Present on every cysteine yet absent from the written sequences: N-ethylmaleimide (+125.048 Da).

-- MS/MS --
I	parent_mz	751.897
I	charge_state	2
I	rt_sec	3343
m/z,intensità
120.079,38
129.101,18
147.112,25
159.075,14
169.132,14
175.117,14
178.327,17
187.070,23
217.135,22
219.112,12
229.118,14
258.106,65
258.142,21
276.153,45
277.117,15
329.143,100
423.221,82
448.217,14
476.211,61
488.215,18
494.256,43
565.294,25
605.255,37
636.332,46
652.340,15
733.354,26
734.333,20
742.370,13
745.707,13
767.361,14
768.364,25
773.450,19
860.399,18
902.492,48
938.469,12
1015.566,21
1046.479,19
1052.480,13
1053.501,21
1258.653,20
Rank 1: IMDQIEGGSLVVNK 90%
Formula: C64H111N17O22S
Theoretical neutral mass: 1501.7810 Da
Matched intensity: 17%
Backbone bonds with an ion: 5 of 13
Residues whose order the peaks leave open: I1-M2, D3-Q4, G7-N13
Labelled peaks: 129.10: y1-18; 147.11: y1; 217.14: a2; 488.22: b4; 773.45: y8; 902.49: y9; 1015.57: y10; 1258.65: y12

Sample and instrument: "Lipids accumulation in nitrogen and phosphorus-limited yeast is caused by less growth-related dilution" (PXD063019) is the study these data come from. Organisms in this study: Yarrowia lipolytica and Rhodotorula toruloides. The sample: strain: IFO0880; material: cells; method: label-free data-dependent acquisition, Orbitrap Fusion Lumos. Digestion: trypsin. Fragmentation by HCD.